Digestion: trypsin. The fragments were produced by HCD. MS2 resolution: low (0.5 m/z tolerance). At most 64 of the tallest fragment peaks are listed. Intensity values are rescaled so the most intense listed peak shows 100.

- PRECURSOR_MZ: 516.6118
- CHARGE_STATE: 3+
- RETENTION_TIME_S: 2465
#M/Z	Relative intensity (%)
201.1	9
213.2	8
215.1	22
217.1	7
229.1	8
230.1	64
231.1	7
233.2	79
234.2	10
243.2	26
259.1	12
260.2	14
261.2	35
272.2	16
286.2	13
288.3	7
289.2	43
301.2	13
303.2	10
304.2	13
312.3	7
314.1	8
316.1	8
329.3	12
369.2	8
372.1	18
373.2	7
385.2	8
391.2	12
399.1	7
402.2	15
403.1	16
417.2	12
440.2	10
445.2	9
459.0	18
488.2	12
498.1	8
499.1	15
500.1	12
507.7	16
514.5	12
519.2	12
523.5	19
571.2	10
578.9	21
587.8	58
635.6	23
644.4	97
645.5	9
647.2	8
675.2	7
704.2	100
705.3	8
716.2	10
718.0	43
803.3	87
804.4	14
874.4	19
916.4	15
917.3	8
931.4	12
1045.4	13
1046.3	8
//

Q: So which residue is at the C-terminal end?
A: Lysine, symbol K.

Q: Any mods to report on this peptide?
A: No, none to report.

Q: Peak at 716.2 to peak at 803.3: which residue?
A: The match is serine (S): gap 87.1, residue mass 87.0.

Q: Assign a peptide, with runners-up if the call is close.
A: LFLEEISEFHRK
P(correct): 0.99
Alternative assignments: none close

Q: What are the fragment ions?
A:
mz,ion
644.4,y10 2+
803.3,y6
233.2,a2
587.8,y9 2+
718.0,y11 2+
261.2,b2
523.5,y8 2+
459.0,y7 2+
402.2,y6 2+
916.4,y7
804.4,y6 isotope
1045.4,y8
286.2,y2-NH3
716.2,y5
440.2,y3
303.2,y2
917.3,y7 isotope
1046.3,y8 isotope

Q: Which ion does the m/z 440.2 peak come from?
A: mz=440.2; ion=y3; description=the last 3 residues (HRK), charge 1+